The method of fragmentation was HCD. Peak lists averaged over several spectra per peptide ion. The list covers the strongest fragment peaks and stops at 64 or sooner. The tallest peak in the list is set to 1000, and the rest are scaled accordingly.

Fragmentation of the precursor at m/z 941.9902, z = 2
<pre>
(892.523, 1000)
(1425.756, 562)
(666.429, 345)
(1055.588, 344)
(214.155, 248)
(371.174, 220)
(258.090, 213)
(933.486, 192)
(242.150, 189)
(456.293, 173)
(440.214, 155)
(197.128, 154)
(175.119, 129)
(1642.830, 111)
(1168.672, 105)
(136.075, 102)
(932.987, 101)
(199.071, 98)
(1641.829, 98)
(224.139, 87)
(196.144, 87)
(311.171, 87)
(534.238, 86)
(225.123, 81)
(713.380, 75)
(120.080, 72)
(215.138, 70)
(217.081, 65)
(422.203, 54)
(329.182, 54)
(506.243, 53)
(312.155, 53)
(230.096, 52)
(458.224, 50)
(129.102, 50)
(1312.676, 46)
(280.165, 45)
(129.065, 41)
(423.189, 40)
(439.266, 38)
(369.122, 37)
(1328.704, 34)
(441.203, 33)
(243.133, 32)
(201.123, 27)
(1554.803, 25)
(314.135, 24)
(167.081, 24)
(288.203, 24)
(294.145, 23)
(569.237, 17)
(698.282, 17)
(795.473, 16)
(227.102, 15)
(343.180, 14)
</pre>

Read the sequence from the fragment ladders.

The precursor m/z of 941.9902 at charge 2+ translates to a neutral mass of 1881.966 Da.

y ladder, starting at 19.018 for water plus a proton, read from the C-terminus:
y1 175.119: +156.101 = R
y2 288.203: +113.084 = L/I
y4 456.293: +168.090 = a gap that could be A + P
y6 666.429: +210.136 = a gap that could be L/I + P
y7 795.473: +129.044 = E
y8 892.523: +97.050 = P
y9 1055.588: +163.065 = Y
y10 1168.672: +113.084 = L/I
y ion 1328.704: +160.032 = a gap that could be C + G
y ion 1425.756: +97.052 = P
y ion 1554.803: +129.047 = E
y ion 1641.829: +87.026 = S
MH+ - last y ion: 241.14 = a gap that could be L/I + Q

b series, read from the N-terminus, beginning at a proton (1.007):
b2 242.150: +241.143 = a gap that could be L/I + Q
b3 329.182: +87.032 = S
b4 458.224: +129.042 = E

Combined: [241.143 Da]SEP[160.032 Da]LYPE[210.136 Da][168.090 Da]LR. These steps give only the mass of each gap. Mass does not tell L from I, so L stands for either.

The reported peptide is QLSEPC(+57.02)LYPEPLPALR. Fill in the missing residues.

241.143 Da is QL, whose residues add up to 241.143.
160.032 Da is C(+57.02), whose residues add up to 160.031.
210.136 Da is PL, whose residues add up to 210.137.
168.090 Da is PA, whose residues add up to 168.090.
Its calculated mass is 1881.966 Da, and the precursor gives 1881.966.

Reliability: 99%
Ion assignments: immonium Y at 136.075, y1 at 175.119, int. SE-18 at 199.071, int. LS at 201.123, a2 at 214.155, int. SE at 217.081, b2-18 at 224.139, b2-17 at 225.123, int. EP at 227.102, int. PC(+57.02)-28 at 230.096, b2 at 242.150, int. PC(+57.02) at 258.090, y2 at 288.203, b3-18 at 311.171, b3-17 at 312.155, int. SEP at 314.135, b3 at 329.182, int. PC(+57.02)L at 371.174, y4-17 at 439.266, b4-18 at 440.214, y4 at 456.293, b4 at 458.224, int. PC(+57.02)LY at 534.238, y6 at 666.429, b6-17 at 698.282, y12(2+) at 713.380, y7 at 795.473, y8 at 892.523, p-18(2+) at 932.987, p-18(2+) M+1 at 933.486, y9 at 1055.588, y10 at 1168.672, y11 at 1328.704, y12 at 1425.756, y13 at 1554.803, y14 at 1641.829, y14 M+1 at 1642.830